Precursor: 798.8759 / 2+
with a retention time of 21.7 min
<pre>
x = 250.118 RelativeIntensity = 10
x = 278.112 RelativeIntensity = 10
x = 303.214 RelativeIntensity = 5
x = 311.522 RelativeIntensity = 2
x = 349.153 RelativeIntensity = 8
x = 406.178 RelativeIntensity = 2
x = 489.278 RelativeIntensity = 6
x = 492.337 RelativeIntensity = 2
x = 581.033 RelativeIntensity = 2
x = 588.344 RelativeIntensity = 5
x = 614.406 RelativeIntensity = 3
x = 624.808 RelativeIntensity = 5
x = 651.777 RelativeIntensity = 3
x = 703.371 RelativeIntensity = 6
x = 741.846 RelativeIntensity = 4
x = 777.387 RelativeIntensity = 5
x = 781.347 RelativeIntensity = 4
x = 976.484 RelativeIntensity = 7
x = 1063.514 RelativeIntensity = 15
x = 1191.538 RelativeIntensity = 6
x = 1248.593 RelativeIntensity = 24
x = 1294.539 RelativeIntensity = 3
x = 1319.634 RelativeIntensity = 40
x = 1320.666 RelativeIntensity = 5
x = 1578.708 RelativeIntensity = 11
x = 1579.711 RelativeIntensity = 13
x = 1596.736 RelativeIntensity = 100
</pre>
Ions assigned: y2 at 303.214 | y4 at 489.278 | y5 at 588.344 | y6 at 703.371 | y8 at 976.484 | y9 at 1063.514 | y11 at 1248.593 | y11^2 at 624.808 | y12 at 1319.634 | y13^2 at 741.846 | b2 at 278.112 | b3 at 349.153 | b4 at 406.178 | b12 at 1294.539 | a2 at 250.118 | prec at 1596.736
Assignment: NYAGQSC(+57.02)IDVADRK
Confidence in the match: 99%
PTMs: carbamidomethylation on C7; Intensity explained: 82%; Measured neutral mass: 1595.737 Da

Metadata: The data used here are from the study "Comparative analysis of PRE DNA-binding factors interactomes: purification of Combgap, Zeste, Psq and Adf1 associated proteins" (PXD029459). Organism of origin: Drosophila melanogaster. S2 nuclear extract immunoprecipitated with antibody-coupled protein A Sepharose, SDS elution, TCA precipitation, SDC reduction/alkylation, trypsin digestion, SDB-RPS StageTip cleanup; nanoLC C18 reverse phase, Orbitrap Fusion Lumos, DDA with HCD. Proteolysis: trypsin. The spectra were recorded on Orbitrap Fusion Lumos.